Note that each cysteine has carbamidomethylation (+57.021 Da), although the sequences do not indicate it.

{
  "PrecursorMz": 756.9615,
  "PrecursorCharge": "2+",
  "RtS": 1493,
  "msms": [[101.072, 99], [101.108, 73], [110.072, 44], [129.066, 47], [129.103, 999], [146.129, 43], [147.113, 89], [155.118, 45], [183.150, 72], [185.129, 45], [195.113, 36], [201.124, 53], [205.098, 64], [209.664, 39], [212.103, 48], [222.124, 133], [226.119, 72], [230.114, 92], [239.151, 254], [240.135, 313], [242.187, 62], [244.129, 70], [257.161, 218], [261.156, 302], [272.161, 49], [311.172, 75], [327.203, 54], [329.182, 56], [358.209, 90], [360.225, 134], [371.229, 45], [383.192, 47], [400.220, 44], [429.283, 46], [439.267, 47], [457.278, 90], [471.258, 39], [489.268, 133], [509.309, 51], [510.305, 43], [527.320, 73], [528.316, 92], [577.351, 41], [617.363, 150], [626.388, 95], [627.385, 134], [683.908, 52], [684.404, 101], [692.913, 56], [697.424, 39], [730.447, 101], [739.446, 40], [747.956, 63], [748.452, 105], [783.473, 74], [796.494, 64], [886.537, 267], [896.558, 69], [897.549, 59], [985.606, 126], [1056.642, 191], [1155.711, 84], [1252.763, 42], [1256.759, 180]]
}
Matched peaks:
m/z 147.11: y1 +K
m/z 261.16: y2 +N
m/z 360.23: y3 +V
m/z 489.27: y4 +E
m/z 617.36: y5 +K
m/z 730.45: y6 +I
m/z 886.54: y8 +GV
m/z 985.61: y9 +V
m/z 1056.64: y10 +A
m/z 1155.71: y11 +V
m/z 1256.76: y12 +T
m/z 692.91: y13^2 +Q
m/z 257.16: b2 +KQ
m/z 358.21: b3 +T
m/z 457.28: b4 +V
m/z 528.32: b5 +A
m/z 627.39: b6 +V
m/z 684.40: b7 +G
m/z 783.47: b8 +V
m/z 896.56: b9 +I
m/z 577.35: b11^2 +KE
m/z 1252.76: b12 +V
m/z 683.91: b13^2 +N
m/z 129.10: y1-18
m/z 244.13: y2-17
m/z 471.26: y4-18
m/z 239.15: b2-18
m/z 240.14: b2-17
m/z 439.27: b4-18
m/z 510.31: b5-18
m/z 101.11: a1
m/z 429.28: a4
m/z 747.96: precursor-18^2
m/z 748.45: precursor-17^2
m/z 201.12: internal TV
m/z 212.10: internal QT-18
m/z 230.11: internal QT
m/z 242.19: internal IK
m/z 272.16: internal TVA
m/z 311.17: internal QTV-18
m/z 327.20: internal VAVG
m/z 329.18: internal QTV
m/z 371.23: internal IKE
m/z 400.22: internal QTVA
m/z 101.07: immonium Q
Ranked matches:
  KQTVAVGVIKEVNK, probability 99%
Modified residues: none; Theoretical neutral mass: 1511.9035 Da; Precursor error: +3.2 ppm; Backbone bonds with an ion: 13 of 13; Residues whose order the peaks leave open: none

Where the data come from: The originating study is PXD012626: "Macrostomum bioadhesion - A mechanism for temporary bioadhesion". The biological material was derived from Macrostomum lignano. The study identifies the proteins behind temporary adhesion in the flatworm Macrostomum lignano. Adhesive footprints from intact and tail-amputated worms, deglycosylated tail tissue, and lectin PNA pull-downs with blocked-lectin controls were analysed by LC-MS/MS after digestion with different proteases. Sample details: strain: DV1; material: tail tissue; extract: deglycosylated. The proteins were cleaved with Lys-N. MS2 spectra: HCD, acquired on Q Exactive.